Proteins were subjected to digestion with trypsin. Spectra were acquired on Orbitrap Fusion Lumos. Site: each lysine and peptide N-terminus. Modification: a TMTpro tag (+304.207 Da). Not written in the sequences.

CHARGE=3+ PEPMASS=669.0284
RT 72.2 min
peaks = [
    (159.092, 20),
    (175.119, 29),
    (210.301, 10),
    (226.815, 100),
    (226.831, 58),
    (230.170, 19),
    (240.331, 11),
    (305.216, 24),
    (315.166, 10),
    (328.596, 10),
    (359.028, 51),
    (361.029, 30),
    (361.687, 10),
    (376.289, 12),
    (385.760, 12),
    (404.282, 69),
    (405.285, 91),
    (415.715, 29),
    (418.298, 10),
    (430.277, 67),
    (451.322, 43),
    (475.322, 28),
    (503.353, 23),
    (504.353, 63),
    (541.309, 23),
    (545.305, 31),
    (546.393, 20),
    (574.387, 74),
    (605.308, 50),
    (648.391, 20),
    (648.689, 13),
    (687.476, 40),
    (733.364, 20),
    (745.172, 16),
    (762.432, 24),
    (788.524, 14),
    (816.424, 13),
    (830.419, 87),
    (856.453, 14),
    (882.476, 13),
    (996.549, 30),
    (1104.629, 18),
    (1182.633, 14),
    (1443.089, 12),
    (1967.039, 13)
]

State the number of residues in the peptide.
18 residues.

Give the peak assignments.
y_1 +R (175.12) | y_4 +AAI (430.28) | y_5 +N(deam) (545.31) | y_7 +GM (733.36) | y_8 +P (830.42) | y_8++ (415.72) | b_1 +I (418.30) | b_2 +G (475.32) | b_3 +V (574.39) | b_4 +L (687.48) | b_5 +T (788.52) | b_9 (1104.63) | a_3 (546.39) | cleaved tag (305.22)

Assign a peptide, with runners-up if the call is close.
IGVLTSGGDAPGMN(deam)AAIR (confident)

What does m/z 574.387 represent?
m/z 574.387 is identified as b_3, representing the first 3 residues (IGV), charge 1+.